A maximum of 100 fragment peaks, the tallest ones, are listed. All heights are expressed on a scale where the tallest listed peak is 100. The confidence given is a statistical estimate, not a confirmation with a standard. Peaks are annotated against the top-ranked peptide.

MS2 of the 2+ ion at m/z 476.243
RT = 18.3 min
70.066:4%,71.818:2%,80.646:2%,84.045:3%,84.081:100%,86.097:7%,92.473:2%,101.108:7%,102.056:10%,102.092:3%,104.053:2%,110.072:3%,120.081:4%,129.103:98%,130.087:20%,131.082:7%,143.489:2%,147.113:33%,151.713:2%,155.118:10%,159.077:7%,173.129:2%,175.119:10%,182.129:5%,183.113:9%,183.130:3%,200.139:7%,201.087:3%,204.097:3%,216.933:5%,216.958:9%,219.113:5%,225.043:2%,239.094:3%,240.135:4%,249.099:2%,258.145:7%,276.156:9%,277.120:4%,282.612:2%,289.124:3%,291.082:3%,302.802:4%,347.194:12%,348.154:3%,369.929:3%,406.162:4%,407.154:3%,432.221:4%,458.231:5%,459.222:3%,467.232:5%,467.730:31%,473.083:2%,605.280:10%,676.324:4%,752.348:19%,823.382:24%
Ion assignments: y(1) +K = 147.11 | y(2) +E = 276.16 | y(3) +A = 347.19 | y(5) +EE = 605.28 | y(6) +F = 752.35 | y(7) +A = 823.38 | b(2) +KA = 200.14 | b(6) = 676.32 | y(1)-18 = 129.10 | y(1)-17 = 130.09 | y(2)-18 = 258.15 | b(2)-18 = 182.13 | b(2)-17 = 183.11 | b(4)-17 = 459.22 | a(1) = 101.11 | prec-18^2 = 467.23 | prec-17^2 = 467.73 | AFE internal = 348.15 | FEE internal = 406.16 | immonium E-18 = 84.05 | immonium K-17 = 84.08 | immonium E = 102.06 | immonium F = 120.08
Plausible peptides:
1. KAFEEAEK - 99%
Modified residues: none; Explained intensity: 75%; Cleavages seen: 6 of 7; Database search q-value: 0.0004; Species: Mus musculus; Order taken from the database: none

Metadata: Taxonomy: Mus musculus. Sample conditions: strain: C57BL/6; material: jejunum enterocytes. The proteins had been digested by trypsin. Fragmentation by HCD.